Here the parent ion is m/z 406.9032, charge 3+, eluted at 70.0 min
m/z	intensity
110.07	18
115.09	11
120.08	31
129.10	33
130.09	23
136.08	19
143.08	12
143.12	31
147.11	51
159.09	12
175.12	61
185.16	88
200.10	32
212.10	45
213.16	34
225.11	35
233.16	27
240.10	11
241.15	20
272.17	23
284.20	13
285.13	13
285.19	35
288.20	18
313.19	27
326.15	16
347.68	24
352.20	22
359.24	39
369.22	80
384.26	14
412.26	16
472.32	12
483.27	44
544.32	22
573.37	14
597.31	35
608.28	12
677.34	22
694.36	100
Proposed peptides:
1. LVAAGIPNNPPR	almost certain, 99%
Elemental formula: C54H91N17O15 | Calculated monoisotopic mass: 1217.6881 Da | Mass error: -0.2 ppm | Bonds covered: 9 of 11 | Precursor neutral mass: 1217.688 Da | Order taken from the database: L1-V2, A4-G5
Fragment matches:
110.07	18	none
115.09	11	int. AA-CO
120.08	31	none
129.10	33	none
130.09	23	none
136.08	19	none
143.08	12	int. AA
143.12	31	none
147.11	51	none
159.09	12	none
175.12	61	y(1)
185.16	88	a(2)
200.10	32	int. AAG
212.10	45	int. PN
213.16	34	b(2)
225.11	35	none
233.16	27	none
240.10	11	none
241.15	20	none
272.17	23	y(2)
284.20	13	b(3)
285.13	13	none
285.19	35	none
288.20	18	none
313.19	27	int. AAGI
326.15	16	int. PNN
347.68	24	y(6)++
352.20	22	y(3)-NH3
359.24	39	none
369.22	80	y(3)
384.26	14	a(5)
412.26	16	b(5)
472.32	12	none
483.27	44	y(4)
544.32	22	none
573.37	14	none
597.31	35	y(5)
608.28	12	none
677.34	22	y(6)-NH3
694.36	100	y(6)

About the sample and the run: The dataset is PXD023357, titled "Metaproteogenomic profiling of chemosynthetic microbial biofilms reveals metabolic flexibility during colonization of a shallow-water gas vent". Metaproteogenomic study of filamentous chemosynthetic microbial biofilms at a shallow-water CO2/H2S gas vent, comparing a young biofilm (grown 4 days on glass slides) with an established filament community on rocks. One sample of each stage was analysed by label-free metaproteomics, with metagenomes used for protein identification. Recorded for this sample: organism: microbial mat metagenome (Epsilon- and Gammaproteobacteria); material: filamentous microbial biofilm; setting: shallow-water marine gas vent, about 3 m depth; extract: total protein, Laemmli buffer and urea, in-gel trypsin digest; method: label-free nanoLC-MS/MS, C18, Q Exactive HF, data-dependent acquisition. The proteins had been digested by trypsin.